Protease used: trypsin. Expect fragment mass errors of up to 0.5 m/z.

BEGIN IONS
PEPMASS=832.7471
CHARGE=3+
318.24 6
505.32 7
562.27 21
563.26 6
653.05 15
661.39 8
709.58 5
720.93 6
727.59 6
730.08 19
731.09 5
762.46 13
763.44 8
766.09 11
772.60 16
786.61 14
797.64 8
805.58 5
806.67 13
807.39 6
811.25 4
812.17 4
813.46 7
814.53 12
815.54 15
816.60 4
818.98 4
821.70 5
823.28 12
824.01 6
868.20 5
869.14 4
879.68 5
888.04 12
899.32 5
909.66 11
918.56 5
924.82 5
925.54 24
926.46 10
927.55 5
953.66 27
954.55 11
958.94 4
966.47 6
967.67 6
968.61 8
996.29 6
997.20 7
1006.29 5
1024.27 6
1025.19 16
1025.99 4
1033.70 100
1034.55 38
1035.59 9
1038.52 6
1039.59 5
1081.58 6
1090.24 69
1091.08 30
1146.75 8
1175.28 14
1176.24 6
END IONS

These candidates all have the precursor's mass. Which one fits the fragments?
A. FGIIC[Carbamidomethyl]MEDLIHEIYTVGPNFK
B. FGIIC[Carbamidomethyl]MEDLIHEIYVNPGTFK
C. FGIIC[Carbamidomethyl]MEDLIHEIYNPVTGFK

Option: A; peptide: FGIIC[Carbamidomethyl]MEDLIHEIYTVGPNFK. The number of matched b and y ions is 24 for A, 18 for B and 19 for C.

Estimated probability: 0.99
Identified fragments: y4 505.32, y5 562.27, y6 661.39, y7 762.46, y8 925.54, y9 1038.52, y11++ 653.05, y12++ 709.58, y13++ 766.09, y15++ 888.04, y16++ 953.66, y17++ 1033.70, y18++ 1090.24, y19++ 1146.75, y20++ 1175.28, b3 318.24, b8 966.47, b12++ 730.08, b13++ 786.61, b14++ 868.20, b15++ 918.56, y14-H2O++ 814.53, b15-H2O++ 909.66, y14++ or a7 823.28, y5 13C 563.26, y7 13C 763.44, y8 13C 926.46, y9 13C 1039.59